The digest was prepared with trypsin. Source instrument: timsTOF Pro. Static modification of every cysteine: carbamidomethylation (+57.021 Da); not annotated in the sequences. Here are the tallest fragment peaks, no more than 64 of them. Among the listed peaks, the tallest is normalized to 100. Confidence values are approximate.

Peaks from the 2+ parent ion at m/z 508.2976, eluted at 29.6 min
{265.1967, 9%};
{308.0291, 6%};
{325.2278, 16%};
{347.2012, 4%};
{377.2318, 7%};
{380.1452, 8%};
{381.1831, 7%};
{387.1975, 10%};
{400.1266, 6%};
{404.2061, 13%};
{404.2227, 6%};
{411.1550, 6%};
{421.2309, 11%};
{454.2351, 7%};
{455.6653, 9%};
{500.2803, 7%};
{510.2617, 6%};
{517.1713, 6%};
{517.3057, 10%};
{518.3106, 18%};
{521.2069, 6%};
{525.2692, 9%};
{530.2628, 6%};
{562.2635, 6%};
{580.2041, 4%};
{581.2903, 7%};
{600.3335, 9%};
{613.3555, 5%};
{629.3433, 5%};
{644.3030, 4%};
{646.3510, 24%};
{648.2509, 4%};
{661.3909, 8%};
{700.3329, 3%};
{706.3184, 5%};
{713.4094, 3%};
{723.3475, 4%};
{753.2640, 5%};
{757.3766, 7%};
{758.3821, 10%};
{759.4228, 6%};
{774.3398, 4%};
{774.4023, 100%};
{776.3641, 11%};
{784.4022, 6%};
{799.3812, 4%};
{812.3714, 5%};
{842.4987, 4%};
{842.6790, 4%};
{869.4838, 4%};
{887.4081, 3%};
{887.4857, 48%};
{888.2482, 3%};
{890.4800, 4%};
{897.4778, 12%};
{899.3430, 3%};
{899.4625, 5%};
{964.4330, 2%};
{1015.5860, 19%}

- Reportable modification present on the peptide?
  None to report.

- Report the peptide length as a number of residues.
  It contains 9 residues.

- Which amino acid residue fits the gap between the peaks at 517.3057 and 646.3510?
  A gap of 129.0453 fits glutamate (E), residue mass 129.0426.

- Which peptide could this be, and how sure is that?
  KLQELGATR - 99%

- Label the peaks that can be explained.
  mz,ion
774.4023,y7
887.4857,y8
646.3510,y6
1015.5860,prec
517.3057,y5
387.1975,y4-NH3
757.3766,y7-NH3
500.2803,y5-NH3
404.2227,y4
347.2012,y3
869.4838,y8-H2O

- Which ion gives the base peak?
  The signal at m/z 774.4023 corresponds to y7, namely the last 7 residues (QELGATR), charge 1+.

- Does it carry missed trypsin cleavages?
  1: after K1.

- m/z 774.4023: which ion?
  m/z 774.4023 represents y7, namely the last 7 residues (QELGATR), charge 1+.